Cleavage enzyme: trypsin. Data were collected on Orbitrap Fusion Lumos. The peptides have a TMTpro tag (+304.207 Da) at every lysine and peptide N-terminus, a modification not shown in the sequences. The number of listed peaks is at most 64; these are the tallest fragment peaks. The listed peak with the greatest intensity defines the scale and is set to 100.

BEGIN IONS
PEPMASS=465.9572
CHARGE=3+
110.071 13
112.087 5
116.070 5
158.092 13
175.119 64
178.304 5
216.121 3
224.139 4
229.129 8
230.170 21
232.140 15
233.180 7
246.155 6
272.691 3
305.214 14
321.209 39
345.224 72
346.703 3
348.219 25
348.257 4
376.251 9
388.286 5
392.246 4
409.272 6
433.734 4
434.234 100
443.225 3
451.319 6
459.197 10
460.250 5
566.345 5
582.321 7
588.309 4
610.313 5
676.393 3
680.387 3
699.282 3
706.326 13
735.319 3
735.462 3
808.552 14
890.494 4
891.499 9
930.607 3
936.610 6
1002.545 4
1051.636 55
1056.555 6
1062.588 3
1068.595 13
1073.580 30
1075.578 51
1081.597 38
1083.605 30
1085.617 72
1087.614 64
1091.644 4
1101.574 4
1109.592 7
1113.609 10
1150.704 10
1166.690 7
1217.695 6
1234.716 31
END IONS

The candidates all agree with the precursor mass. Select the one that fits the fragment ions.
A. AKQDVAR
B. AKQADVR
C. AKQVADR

The answer is A.

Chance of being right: 99%
Ions assigned: 345.224 y3, 175.119 y1, 1051.636 b4, 808.552 b2, 305.214 cleaved tag, 158.092 y1-NH3, 1150.704 b5, 376.251 b1, 229.129 y2-NH3, 246.155 y2, 936.610 b3, 112.087 imm R-NH3, 460.250 y4, 588.309 y5, 348.257 a1, 443.225 y4-NH3, 676.393 int KQD